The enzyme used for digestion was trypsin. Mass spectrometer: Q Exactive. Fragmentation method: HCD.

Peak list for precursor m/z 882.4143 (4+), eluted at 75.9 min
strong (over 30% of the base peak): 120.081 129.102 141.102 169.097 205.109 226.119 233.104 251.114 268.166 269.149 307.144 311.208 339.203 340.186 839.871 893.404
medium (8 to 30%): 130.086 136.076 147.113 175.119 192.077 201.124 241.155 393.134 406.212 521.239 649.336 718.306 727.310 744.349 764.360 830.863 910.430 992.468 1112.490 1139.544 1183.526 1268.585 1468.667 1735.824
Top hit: (ac)-AHC(cam)IYGLHNDETPAGLPAVAEEFVEDKDVC(cam)K (0.55)
Observed mass: 3525.628 Da
Labelled peaks:
120.081	Imm-F
129.102	y1-H2O
130.086	y1-NH3
136.076	Imm-Y
141.102	int PA-CO
147.113	y1
169.097	int PA
226.119	int PAG
233.104	b2-H2O
251.114	b2
268.166	int GLP
307.144	y2
339.203	int PAGL
393.134	b3-H2O
406.212	y3
521.239	y4
649.336	y5
718.306	b12-H2O++
727.310	b12++
764.360	y6
830.863	b15-H2O++
839.871	b15++
893.404	y7
992.468	y8
1139.544	y9
1268.585	y10
1468.667	y12
1735.824	y15